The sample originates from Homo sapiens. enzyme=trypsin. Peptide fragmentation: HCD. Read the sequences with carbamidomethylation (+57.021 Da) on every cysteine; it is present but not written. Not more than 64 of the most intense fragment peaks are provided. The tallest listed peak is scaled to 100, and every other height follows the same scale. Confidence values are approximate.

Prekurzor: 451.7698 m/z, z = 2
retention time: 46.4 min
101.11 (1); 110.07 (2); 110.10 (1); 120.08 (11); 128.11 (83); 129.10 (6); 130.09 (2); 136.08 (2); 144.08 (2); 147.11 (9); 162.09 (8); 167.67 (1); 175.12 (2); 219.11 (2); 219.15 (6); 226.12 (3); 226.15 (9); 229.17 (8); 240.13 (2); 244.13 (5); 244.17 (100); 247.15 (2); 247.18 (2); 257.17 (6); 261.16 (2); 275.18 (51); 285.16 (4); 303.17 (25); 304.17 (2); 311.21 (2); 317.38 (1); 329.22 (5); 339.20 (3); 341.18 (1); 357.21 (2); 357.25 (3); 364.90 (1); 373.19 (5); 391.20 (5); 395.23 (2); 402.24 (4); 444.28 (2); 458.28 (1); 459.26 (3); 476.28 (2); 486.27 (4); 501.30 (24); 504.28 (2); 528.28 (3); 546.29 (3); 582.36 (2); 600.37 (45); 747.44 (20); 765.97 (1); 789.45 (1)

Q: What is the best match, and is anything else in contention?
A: (ac)-LFVGSIPK
ID confidence: firm, 99%

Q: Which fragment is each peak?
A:
* 101.11 = K immonium
* 120.08 = F immonium
* 128.11 = a1+
* 129.10 = y1-H2O+
* 130.09 = y1-NH3+
* 147.11 = y1+
* 219.15 = internal FV-CO
* 226.15 = y2-H2O+
* 244.17 = y2+
* 247.15 = internal FV
* 275.18 = a2+
* 285.16 = b2-H2O+
* 303.17 = b2+
* 304.17 = internal FVG
* 357.21 = internal VGSI
* 357.25 = y3+
* 391.20 = internal FVGS
* 402.24 = b3+
* 444.28 = y4+
* 459.26 = b4+
* 501.30 = y5+
* 528.28 = b5-H2O+
* 546.29 = b5+
* 582.36 = y6-H2O+
* 600.37 = y6+
* 747.44 = y7+

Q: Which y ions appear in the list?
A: y1, y2, y3, y4, y5, y6 and y7.

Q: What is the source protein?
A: Heterogeneous nuclear ribonucleoprotein Q (SYNCRIP, O60506), residues 245 to 252 (other genes whose proteins hold it: 1).

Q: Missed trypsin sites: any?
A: None were missed.